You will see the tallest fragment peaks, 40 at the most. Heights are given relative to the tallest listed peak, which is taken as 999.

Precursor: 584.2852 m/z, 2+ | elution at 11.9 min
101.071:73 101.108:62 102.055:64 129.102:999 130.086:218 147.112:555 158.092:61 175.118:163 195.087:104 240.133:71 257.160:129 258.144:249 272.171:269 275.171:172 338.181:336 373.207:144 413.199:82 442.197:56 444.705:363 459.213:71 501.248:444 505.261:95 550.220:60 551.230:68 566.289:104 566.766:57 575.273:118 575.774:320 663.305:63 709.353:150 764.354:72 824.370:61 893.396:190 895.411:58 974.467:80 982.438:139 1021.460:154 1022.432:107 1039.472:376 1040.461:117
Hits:
  KGSADGFTEQK	near certain
Elemental formula: C49H78N14O19; Theoretical neutral mass: 1166.5568 Da; Cleavages seen: 9 of 10
Identified fragments:
| m/z | ion |
|---|---|
| 147.112 | y1 |
| 275.171 | y2 |
| 505.261 | y4 |
| 709.353 | y6 |
| 824.370 | y7 |
| 895.411 | y8 |
| 982.438 | y9 |
| 1039.472 | y10 |
| 459.213 | b5 |
| 663.305 | b7 |
| 764.354 | b8 |
| 893.396 | b9 |
| 1021.460 | b10 |
| 129.102 | y1-H2O |
| 130.086 | y1-NH3 |
| 257.160 | y2-H2O |
| 258.144 | y2-NH3 |
| 1022.432 | y10-NH3 |
| 442.197 | b5-NH3 |
| 101.108 | a1 |
| 575.273 | precursor-H2O++ |
| 575.774 | precursor-NH3++ |
| 101.071 | immonium Q |
| 102.055 | immonium E |

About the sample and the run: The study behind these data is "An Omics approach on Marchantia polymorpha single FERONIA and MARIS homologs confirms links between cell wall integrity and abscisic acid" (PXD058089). Origin (species): Marchantia polymorpha. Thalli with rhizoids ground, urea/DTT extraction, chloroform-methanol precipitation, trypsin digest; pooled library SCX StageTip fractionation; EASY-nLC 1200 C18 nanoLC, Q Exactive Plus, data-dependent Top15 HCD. Recorded for this sample: run type: fraction series; material: thallus with rhizoids; pooled conditions: Tak-1, Tak-2, Mpfer-1, Mpmri-1; extract: strong cation exchange fractionation; fraction: SCX fraction 7. Proteolysis: trypsin. The measurements used Q Exactive Plus as the mass spectrometer and HCD for fragmentation.